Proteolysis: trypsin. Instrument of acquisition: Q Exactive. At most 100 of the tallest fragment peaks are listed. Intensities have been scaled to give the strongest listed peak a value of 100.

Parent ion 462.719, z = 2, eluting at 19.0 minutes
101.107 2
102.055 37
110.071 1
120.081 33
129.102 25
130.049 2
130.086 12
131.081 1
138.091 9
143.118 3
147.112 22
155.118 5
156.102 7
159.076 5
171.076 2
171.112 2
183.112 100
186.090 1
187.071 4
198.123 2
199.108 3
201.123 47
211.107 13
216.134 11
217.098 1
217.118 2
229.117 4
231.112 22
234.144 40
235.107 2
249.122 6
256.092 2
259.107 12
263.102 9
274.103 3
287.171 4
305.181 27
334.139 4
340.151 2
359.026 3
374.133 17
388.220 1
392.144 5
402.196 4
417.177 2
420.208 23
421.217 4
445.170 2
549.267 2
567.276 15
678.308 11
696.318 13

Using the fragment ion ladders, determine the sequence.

The 2+ precursor ion, m/z 462.719, has neutral mass 923.423 Da.

Reading the y ions from the C-terminus, with water plus a proton (19.018) as the start:
y1 147.112: +128.094 = K
y2 234.144: +87.032 = S
y3 305.181: +71.037 = A
y4 420.208: +115.027 = D
y5 567.276: +147.068 = F
y6 696.318: +129.042 = E
Remainder from the last y ion to MH+: 228.11 = perhaps D + L/I, or E + V, or M + P (order unknown)

That gives {228.11}EFDASK; these steps do not settle the rest.

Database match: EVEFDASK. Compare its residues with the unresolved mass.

EV accounts for the 228.11 gap (calc. 228.111).
Calculated mass 923.424 Da; observed 923.423 Da.

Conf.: confident
Explained peaks: 201.123 a2, 234.144 y2, 102.055 a1, 120.081 F immonium, 305.181 y3, 129.102 y1-H2O, 420.208 y4, 147.112 y1, 374.133 int EFD-H2O, 567.276 y5, 211.107 b2-H2O, 696.318 y6, 130.086 y1-NH3, 678.308 y6-H2O, 216.134 y2-H2O, 263.102 int FD, 159.076 int AS, 392.144 int EFD, 229.117 b2, 287.171 y3-H2O, 334.139 int FDA, 187.071 int DA, 402.196 y4-H2O, 274.103 int DAS, 101.107 K immonium, 340.151 b3-H2O, 235.107 int FD-CO, 217.118 y2-NH3, 256.092 int DAS-H2O, 549.267 y5-H2O, 131.081 int AS-CO